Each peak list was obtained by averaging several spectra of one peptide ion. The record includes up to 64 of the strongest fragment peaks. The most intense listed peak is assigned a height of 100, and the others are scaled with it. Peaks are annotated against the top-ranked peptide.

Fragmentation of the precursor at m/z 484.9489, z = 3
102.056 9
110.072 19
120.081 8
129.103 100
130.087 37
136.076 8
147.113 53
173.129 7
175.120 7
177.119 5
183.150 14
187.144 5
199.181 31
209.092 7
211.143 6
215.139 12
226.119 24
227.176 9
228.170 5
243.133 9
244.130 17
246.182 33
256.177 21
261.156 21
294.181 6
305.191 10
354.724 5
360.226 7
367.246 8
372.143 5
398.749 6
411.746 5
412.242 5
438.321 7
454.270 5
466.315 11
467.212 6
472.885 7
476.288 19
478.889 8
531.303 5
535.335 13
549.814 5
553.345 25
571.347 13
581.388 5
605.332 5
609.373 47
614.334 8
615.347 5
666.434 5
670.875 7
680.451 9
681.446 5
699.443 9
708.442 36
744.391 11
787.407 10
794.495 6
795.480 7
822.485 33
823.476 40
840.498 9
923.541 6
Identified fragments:
147.11,y(1)
294.18,y(2)
787.41,y(6)
256.18,b(2)
177.12,b(3)^2
466.32,b(4)
553.35,b(5)
666.43,b(6)
795.48,b(7)
923.54,b(8)
129.10,y(1)-H2O
130.09,y(1)-NH3
120.08,b(2)-NH3^2
535.34,b(5)-H2O
438.32,a(4)
102.06,immonium E
110.07,immonium H
Candidate: RVPISIEQHVFK
Conf.: secure, 99%
Theoretical neutral mass: 1451.8249 Da; Intensity explained: 38%; Order not shown by the fragments: R1-V2, H9-V10

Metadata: Species of origin: Escherichia coli. Note that fragmentation was by HCD.